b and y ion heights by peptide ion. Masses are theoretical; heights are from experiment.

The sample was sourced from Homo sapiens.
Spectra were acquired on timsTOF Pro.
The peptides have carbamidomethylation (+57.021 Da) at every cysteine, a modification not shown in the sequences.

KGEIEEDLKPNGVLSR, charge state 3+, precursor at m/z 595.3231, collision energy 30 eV
262.151 75 y_2
371.714 54 y_7++
474.303 32 y_4
531.325 54 y_5
557.293 72 b_5
570.301 92 b_10++
645.368 60 y_6
678.859 100 y_12++
742.421 98 y_7
801.362 51 b_7
828.434 52 y_15++
870.516 19 y_8
914.447 47 b_8
1042.542 23 b_9

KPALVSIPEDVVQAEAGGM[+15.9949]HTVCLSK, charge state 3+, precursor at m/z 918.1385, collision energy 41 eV
234.145 47 y_2
297.192 35 b_3
347.229 9 y_3
410.276 47 b_4
422.721 86 y_7++
507.260 47 y_4
509.345 80 b_5
524.749 52 y_9++
525.795 37 b_10++
553.260 82 y_10++
575.329 18 b_11++
588.779 48 y_11++
596.377 25 b_6
606.328 31 y_5
653.300 71 y_12++
688.818 66 y_13++
688.893 54 b_13++
707.376 34 y_6
709.461 100 b_7
724.411 56 b_14++
752.848 33 y_14++
788.933 53 b_15++
802.382 48 y_15++
824.451 72 b_16++
844.435 58 y_7
851.916 35 y_16++
909.430 59 y_17++
935.556 72 b_9
991.470 61 y_8
1022.477 72 y_19++
1048.491 12 y_9
1050.583 9 b_10
1074.044 33 b_21++
1105.513 9 y_10
1122.535 48 y_21++
1123.578 55 b_22++
1149.651 36 b_11
1172.070 76 y_22++
1176.550 18 y_11
1228.612 69 y_23++
1248.720 28 b_12
1260.135 59 b_24++
1264.130 56 y_24++
1303.651 19 b_25++
1305.593 17 y_12
1312.657 20 y_25++
1376.630 49 y_13
1504.688 9 y_14

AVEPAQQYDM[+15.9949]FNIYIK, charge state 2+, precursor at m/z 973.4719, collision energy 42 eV
260.197 100 y_2
300.155 88 b_3
397.208 9 b_4
423.260 65 y_3
468.245 61 b_5
536.344 49 y_4
596.304 59 b_6
650.387 63 y_5
724.362 39 b_7
797.456 69 y_6
887.426 11 b_8
944.491 22 y_7
1002.453 19 b_9
1059.518 51 y_8
1222.581 36 y_9
1350.640 9 y_10
1523.683 23 b_13
1646.788 41 y_13

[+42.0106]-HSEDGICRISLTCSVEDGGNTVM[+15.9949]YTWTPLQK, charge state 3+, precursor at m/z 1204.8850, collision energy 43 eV
586.356 42 y_5
655.812 92 b_11++
692.352 100 y_11++
879.401 100 b_15++
1110.500 71 b_9
1115.479 72 b_20++
1310.616 16 b_11
1383.698 66 y_11
1514.150 71 b_26++

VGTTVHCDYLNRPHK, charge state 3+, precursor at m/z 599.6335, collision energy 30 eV
284.172 39 y_2
359.193 29 b_4
381.224 76 y_3
382.730 62 y_6++
458.261 59 b_5
464.262 54 y_7++
537.326 54 y_4
595.320 36 b_6
601.790 70 y_9++
651.369 41 y_5
670.320 81 y_10++
719.854 93 y_11++
757.364 83 b_13++
764.453 61 y_6
770.378 100 y_12++
820.902 77 y_13++
825.894 55 b_14++
849.412 54 y_14++
870.377 35 b_8
927.516 33 y_7
1042.543 62 y_8
1202.573 46 y_9
1339.632 39 y_10

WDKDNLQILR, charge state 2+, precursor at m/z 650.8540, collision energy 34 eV
288.203 42 y_2
302.114 13 b_2
401.287 17 y_3
529.346 42 y_4
545.235 33 b_4
642.430 44 y_5
659.278 40 b_5
756.473 53 y_6
772.362 25 b_6
871.500 100 y_7
900.421 16 b_7
999.595 35 y_8
1013.505 10 b_8
1114.621 19 y_9
1126.589 26 b_9

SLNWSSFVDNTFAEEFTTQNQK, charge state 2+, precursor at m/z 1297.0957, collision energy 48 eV
275.171 97 y_2
315.166 16 b_3
389.214 16 y_3
501.246 100 b_4
517.273 76 y_4
588.278 33 b_5
618.321 60 y_5
719.368 43 y_6
866.437 15 y_7
921.446 37 b_8
995.479 15 y_8
1124.522 72 y_9
1195.559 31 y_10
1398.632 36 b_12
1443.675 18 y_12
1469.670 75 b_13
1672.745 31 y_14

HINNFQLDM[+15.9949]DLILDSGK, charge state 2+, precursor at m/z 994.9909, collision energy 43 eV
251.150 46 b_2
291.166 78 y_3
365.193 56 b_3
406.193 76 y_4
479.236 24 b_4
519.277 100 y_5
626.305 62 b_5
632.361 59 y_6
745.445 11 y_7
754.363 53 b_6
860.472 27 y_8
982.474 44 b_8
1007.508 43 y_9
1122.535 19 y_10
1244.536 20 b_10
1357.620 32 b_11
1363.677 51 y_12

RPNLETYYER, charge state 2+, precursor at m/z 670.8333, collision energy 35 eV
254.161 13 b_2
467.225 32 y_3
610.331 93 b_5
711.378 59 b_6
731.336 12 y_5
860.378 59 y_6
874.442 100 b_7
973.463 13 y_7
1037.505 91 b_8
1166.548 50 b_9
1184.558 32 y_9

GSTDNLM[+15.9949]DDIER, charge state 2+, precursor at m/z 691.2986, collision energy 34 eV
304.162 25 y_2
361.135 29 b_4
417.246 23 y_3
475.178 20 b_5
532.273 31 y_4
588.262 62 b_6
647.299 100 y_5
735.298 3 b_7
794.335 96 y_6
850.325 13 b_8
907.419 47 y_7
965.352 13 b_9
1021.462 39 y_8
1136.489 21 y_9
1207.478 12 b_11
1237.536 6 y_10

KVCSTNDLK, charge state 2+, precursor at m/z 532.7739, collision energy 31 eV
228.171 16 b_2
260.197 62 y_2
375.224 23 y_3
388.201 14 b_3
475.233 22 b_4
489.267 22 y_4
576.281 6 b_5
590.314 31 y_5
677.346 65 y_6
690.324 8 b_6
805.351 78 b_7
837.377 100 y_7
918.435 14 b_8
936.445 25 y_8

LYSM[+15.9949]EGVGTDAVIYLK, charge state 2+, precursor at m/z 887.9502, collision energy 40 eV
260.197 83 y_2
277.155 97 b_2
423.260 95 y_3
511.222 64 b_4
536.344 92 y_4
635.413 36 y_5
640.265 62 b_5
697.286 67 b_6
706.450 53 y_6
796.355 66 b_7
821.477 46 y_7
853.376 93 b_8
922.524 62 y_8
979.546 100 y_9
1078.614 30 y_10
1135.636 75 y_11
1239.556 14 b_12
1264.678 14 y_12

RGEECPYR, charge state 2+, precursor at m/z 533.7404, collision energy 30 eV
343.172 15 b_3
435.235 27 y_3
472.215 43 b_4
595.266 79 y_4
632.246 100 b_5
724.308 31 y_5
853.351 65 y_6
892.362 26 b_7
910.372 33 y_7